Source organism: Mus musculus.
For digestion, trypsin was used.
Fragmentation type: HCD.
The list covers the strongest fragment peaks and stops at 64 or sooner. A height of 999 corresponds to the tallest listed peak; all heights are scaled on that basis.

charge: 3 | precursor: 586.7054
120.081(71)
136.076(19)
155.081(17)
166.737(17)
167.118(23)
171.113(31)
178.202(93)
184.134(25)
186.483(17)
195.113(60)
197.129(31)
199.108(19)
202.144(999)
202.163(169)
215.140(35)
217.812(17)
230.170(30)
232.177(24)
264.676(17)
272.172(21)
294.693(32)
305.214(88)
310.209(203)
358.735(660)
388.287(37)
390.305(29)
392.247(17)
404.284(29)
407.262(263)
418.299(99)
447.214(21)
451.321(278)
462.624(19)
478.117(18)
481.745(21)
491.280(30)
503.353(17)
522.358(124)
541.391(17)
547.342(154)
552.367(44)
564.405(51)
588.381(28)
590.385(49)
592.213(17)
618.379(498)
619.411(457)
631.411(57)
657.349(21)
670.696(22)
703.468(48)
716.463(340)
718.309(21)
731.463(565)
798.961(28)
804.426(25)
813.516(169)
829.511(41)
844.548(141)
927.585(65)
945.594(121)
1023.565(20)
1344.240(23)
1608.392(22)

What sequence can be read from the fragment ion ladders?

The uncharged mass of the precursor at m/z 586.7054 (3+) is 1757.094 Da.

y ladder, read from the C-terminal end, beginning with water plus a proton (19.018):
y1 451.321: +432.303 = K(+304.21)
y2 522.358: +71.037 = A
y3 619.411: +97.053 = P
y4 716.463: +97.052 = P
y5 813.516: +97.053 = P
How far from the last y ion to MH+? 944.59 = an open gap

We read the b series from the N-terminus, starting from a proton (1.007):
b1 418.299: +417.292 = L/I with the terminal +304.21
b2 547.342: +129.043 = E
b3 618.379: +71.037 = A
b4 731.463: +113.084 = L/I
b5 844.548: +113.085 = L/I
b6 945.594: +101.046 = T

Matched peptide: (+304.21)-LEAIITPPPAK(+304.21). Calculated mass: 1757.095 Da. The masses do not tell L from I, so that choice is not read from the ladders.

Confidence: 99%
Fragment ions:
y1 451.321
y2 522.358
y3 619.411
y3++ 310.209
y4 716.463
y4++ 358.735
y5 813.516
y5++ 407.262
b1 418.299
b2 547.342
b3 618.379
b4 731.463
b5 844.548
b6 945.594
b6-H2O 927.585
a1 390.305
a3 590.385
a4 703.468
internal-PP-CO 167.118
internal-TP-CO 171.113
internal-PP 195.113
internal-IT-H2O 197.129
internal-TP 199.108
internal-IT 215.140
tag ion 305.214